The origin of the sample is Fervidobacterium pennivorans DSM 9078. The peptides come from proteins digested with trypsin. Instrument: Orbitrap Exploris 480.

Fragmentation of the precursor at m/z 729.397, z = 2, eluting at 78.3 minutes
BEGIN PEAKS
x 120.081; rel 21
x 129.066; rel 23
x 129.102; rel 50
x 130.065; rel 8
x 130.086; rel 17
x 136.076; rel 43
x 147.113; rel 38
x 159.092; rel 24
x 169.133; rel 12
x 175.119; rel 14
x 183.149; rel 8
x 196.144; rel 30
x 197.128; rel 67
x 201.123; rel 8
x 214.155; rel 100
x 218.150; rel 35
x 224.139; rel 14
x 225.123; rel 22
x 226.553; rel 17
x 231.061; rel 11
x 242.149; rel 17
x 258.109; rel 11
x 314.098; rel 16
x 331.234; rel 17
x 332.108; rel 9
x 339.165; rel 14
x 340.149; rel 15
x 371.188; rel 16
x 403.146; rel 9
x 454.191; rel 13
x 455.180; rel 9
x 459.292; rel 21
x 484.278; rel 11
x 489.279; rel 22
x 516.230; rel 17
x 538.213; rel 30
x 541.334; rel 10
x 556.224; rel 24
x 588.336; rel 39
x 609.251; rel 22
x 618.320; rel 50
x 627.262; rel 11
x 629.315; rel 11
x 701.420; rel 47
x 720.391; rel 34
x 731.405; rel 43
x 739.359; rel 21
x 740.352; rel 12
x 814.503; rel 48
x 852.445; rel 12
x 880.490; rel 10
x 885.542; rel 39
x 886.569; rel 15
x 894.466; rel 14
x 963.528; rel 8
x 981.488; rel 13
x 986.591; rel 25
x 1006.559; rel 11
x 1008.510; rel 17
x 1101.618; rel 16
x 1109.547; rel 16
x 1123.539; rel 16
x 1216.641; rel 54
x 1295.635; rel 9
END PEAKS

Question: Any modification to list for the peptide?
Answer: No, nothing to report.

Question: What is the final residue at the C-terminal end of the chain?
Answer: It is lysine (K).

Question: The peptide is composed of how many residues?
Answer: Its length is 13 residues.

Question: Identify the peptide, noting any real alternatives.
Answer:
1) QIDDTALIEQIAK - 99%

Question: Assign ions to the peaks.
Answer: [(147.113, "y1"), (218.150, "y2"), (331.234, "y3"), (459.292, "y4"), (588.336, "y5"), (701.420, "y6"), (814.503, "y7"), (885.542, "y8"), (986.591, "y9"), (1101.618, "y10"), (1216.641, "y11"), (242.149, "b2"), (129.102, "y1-H2O"), (130.086, "y1-NH3"), (201.123, "y2-NH3"), (224.139, "b2-H2O"), (225.123, "b2-NH3"), (339.165, "b3-H2O"), (340.149, "b3-NH3"), (454.191, "b4-H2O"), (455.180, "b4-NH3"), (556.224, "b5-NH3"), (627.262, "b6-NH3"), (739.359, "b7-H2O"), (740.352, "b7-NH3"), (852.445, "b8-H2O"), (981.488, "b9-H2O"), (1109.547, "b10-H2O"), (214.155, "a2"), (720.391, "precursor-H2O++"), (231.061, "internal DD"), (258.109, "internal EQ"), (314.098, "internal DDT-H2O"), (332.108, "internal DDT"), (403.146, "internal DDTA"), (484.278, "internal LIEQ")]

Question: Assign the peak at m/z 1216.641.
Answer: It is y11 at m/z 1216.641: the last 11 residues (DDTALIEQIAK), charge 1+.

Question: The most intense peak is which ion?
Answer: m/z 214.155 is a2: the first 2 residues (QI), charge 1+, minus CO.